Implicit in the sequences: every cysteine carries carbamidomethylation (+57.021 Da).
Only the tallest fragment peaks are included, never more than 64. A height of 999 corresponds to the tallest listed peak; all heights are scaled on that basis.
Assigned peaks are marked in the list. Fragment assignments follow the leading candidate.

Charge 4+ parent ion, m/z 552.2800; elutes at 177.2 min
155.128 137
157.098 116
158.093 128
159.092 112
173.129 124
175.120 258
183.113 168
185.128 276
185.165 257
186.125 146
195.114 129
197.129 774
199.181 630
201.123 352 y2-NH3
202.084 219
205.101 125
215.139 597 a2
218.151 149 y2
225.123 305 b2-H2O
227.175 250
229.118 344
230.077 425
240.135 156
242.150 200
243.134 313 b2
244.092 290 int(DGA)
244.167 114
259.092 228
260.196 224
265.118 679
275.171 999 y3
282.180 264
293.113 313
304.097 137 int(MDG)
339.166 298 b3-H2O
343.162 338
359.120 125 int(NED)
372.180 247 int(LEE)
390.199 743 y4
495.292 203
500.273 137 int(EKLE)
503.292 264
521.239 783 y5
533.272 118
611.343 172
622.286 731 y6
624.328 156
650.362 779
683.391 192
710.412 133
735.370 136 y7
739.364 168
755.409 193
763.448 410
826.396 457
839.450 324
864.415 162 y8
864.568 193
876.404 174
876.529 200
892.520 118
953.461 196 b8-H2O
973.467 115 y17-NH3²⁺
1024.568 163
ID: ELNEDKLEKLEELTMDGAK via the M+1 peak
Confidence: probable, 90%
Lower-ranked matches: none
PTMs: none | Chemical formula: C93H157N23O36S | Calculated mass: 2204.0882 Da | Intensity explained: 37% | Backbone bonds with an ion: 8 of 18 | Organism: Homo sapiens | Precursor neutral mass: 2205.091 Da (M+1 peak)

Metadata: The sample derives from Homo sapiens. Protease for the digest: trypsin. MS/MS fragmentation: HCD.